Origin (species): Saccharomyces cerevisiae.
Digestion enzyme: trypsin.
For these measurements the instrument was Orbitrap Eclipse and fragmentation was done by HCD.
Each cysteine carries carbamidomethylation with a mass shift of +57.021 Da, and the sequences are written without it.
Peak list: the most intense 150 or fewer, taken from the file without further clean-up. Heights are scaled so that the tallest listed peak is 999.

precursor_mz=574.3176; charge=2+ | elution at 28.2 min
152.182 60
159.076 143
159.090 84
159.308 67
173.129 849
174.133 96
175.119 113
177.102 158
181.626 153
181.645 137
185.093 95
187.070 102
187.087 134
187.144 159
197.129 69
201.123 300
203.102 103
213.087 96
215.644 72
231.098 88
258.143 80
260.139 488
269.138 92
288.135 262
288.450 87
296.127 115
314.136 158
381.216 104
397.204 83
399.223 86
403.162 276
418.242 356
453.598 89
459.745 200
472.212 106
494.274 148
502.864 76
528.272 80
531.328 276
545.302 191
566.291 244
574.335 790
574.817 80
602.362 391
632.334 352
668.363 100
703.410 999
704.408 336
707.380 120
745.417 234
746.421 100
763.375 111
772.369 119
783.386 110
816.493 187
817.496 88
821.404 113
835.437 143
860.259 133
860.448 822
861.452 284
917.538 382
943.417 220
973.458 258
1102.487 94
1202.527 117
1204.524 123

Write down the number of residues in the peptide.
11 residues.

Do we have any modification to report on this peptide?
Modifications to report: none.

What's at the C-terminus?
The residue is arginine (R).

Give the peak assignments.
y1 (175.12), a2 (203.10), b2-H2O (213.09), b2 (231.10), b3-H2O (314.14), y4 (418.24), b5-H2O (528.27), y5 (531.33), y6 (602.36), y7 (703.41), y7+i (704.41), y8 (816.49), y8+i (817.50), y9 (917.54)

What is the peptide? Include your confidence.
* ETTITAIGVSR | 99%

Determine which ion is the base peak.
The identity of the m/z 703.410 peak is y7: the last 7 residues (TAIGVSR), charge 1+.

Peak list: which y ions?
y1, y4, y5, y6, y7, y8 and y9.

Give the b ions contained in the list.
b2.